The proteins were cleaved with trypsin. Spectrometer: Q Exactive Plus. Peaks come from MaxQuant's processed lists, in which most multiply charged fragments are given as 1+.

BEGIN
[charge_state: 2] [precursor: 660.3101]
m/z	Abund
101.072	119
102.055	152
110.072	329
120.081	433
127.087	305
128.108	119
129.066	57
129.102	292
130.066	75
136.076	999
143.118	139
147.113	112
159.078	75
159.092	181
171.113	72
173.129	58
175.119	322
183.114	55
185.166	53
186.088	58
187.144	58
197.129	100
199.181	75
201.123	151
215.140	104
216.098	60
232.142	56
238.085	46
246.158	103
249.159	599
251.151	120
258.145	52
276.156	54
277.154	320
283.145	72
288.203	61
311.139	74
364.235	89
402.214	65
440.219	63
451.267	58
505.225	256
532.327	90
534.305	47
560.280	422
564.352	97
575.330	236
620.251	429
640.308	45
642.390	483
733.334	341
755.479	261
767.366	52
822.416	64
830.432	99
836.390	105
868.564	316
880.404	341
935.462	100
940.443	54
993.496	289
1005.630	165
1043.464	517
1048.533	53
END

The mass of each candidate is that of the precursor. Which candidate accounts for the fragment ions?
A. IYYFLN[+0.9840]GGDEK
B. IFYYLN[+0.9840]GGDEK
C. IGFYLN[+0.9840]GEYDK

A, which is IYYFLN[+0.9840]GGDEK.

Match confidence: almost certain, 99%
Annotation: 102.06 (immonium E), 120.08 (immonium F), 129.10 (y1-H2O), 136.08 (immonium Y), 147.11 (y1), 249.16 (a2), 258.15 (y2-H2O), 276.16 (y2), 277.15 (b2), 283.15 (internal YF-CO), 311.14 (internal YF), 440.22 (b3), 505.23 (y5), 620.25 (y6), 733.33 (y7), 880.40 (y8), 1043.46 (y9)